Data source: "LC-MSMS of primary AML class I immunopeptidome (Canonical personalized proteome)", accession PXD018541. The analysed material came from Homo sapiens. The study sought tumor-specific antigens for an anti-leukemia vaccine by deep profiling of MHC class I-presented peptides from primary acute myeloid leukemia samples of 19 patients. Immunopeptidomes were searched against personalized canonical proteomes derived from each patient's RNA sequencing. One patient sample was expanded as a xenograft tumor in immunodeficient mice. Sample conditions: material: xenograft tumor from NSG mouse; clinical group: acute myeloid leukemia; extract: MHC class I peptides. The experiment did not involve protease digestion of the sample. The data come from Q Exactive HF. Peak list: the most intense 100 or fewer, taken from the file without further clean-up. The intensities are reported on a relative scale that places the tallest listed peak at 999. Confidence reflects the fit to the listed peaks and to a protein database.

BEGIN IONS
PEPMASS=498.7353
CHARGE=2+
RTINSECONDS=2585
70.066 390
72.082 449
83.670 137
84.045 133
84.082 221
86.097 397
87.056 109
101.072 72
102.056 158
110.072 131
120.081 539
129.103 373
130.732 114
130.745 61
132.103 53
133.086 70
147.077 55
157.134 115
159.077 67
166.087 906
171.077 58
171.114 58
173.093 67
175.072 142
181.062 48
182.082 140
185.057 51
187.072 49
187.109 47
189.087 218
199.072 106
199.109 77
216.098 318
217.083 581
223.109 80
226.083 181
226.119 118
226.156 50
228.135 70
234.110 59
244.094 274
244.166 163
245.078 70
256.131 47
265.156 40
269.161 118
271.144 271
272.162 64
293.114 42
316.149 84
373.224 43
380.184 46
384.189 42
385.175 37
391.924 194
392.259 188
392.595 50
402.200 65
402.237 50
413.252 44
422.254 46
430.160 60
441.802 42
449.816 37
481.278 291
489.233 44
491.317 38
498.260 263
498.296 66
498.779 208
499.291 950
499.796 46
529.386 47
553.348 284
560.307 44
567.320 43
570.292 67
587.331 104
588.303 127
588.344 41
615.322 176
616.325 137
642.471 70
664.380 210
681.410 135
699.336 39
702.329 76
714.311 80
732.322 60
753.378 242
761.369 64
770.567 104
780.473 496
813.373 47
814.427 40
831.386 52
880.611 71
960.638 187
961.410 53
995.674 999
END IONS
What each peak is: 166.087 is y1, 120.081 is immonium F, 72.082 is immonium V, 216.098 is a2, 244.094 is b2, 753.378 is y7, 84.082 is immonium K-17, 226.083 is b2-18, 102.056 is immonium E, 84.045 is immonium E-18, 87.056 is a1, 714.311 is b7-18, 402.200 is internal-GEKS, 430.160 is b4, 732.322 is b7, 831.386 is b8, 402.237 is internal-KSSV, 813.373 is b8-18, 567.320 is y5, 265.156 is y2
Match: NEGEKSSVF (0.90)
Elemental formula: C42H65N11O17; Monoisotopic mass: 995.4560 Da; Precursor error: +0.1 ppm; Bonds covered: 4 of 8; Protein match: Probable phospholipid-transporting ATPase IM (ATP8B4, Q8TF62); Position in protein: 313-321; Protein's organism: Homo sapiens; Neutral mass: 995.456 Da; Residues the ladder does not order: N1-E2, G3-E4, K5-S7